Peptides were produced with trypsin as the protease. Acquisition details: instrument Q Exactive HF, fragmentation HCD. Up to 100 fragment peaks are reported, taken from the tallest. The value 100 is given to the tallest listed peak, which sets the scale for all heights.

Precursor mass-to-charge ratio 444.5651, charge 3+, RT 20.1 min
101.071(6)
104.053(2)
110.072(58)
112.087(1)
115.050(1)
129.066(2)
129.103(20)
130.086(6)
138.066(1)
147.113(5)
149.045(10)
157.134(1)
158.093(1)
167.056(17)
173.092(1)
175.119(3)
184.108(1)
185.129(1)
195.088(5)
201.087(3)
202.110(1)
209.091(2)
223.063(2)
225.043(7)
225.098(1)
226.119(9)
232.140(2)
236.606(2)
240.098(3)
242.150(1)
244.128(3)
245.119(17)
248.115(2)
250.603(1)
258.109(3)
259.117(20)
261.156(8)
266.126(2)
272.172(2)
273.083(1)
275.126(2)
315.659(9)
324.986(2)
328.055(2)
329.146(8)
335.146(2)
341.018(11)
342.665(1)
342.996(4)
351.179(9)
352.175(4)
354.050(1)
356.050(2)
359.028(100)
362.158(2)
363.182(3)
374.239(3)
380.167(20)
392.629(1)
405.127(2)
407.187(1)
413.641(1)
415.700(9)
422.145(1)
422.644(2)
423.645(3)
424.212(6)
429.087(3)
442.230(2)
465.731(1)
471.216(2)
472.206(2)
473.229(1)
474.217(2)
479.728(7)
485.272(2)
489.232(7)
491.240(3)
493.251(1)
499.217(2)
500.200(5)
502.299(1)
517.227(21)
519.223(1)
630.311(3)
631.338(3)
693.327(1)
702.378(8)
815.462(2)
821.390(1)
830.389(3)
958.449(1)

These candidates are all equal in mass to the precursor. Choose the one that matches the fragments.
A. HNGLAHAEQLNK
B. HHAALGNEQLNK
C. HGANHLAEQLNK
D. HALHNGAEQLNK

Answer: C
Matching the b and y ions to the spectrum gives 14 for A, 12 for B, 19 for C and 13 for D.

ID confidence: 0.99
Fragment assignments:
mz,ion
101.071,imm. Q
110.072,imm. H
129.066,int. GA
129.103,y1-H2O
130.086,y1-NH3
147.113,y1
157.134,int. LA-CO
173.092,int. AE-CO
185.129,int. LA
195.088,b2
201.087,int. AE
240.098,int. EQ-H2O
242.150,int. QL
244.128,y2-NH3
248.115,b3-H2O
250.603,b5-NH3 2+
258.109,int. EQ
259.117,b5 2+
261.156,y2
266.126,b3
315.659,b6 2+
329.146,int. AEQ
342.665,b7-NH3 2+
351.179,b7 2+
352.175,a4
362.158,b4-H2O
374.239,y3
380.167,b4
407.187,b8-NH3 2+
415.700,b8 2+
442.230,int. LAEQ
471.216,b9-NH3 2+
479.728,b9 2+
485.272,y4-NH3
489.232,a5
499.217,b5-H2O
500.200,b5-NH3
502.299,y4
517.227,b5
630.311,b6
631.338,y5
702.378,y6
815.462,y7
830.389,b8
958.449,b9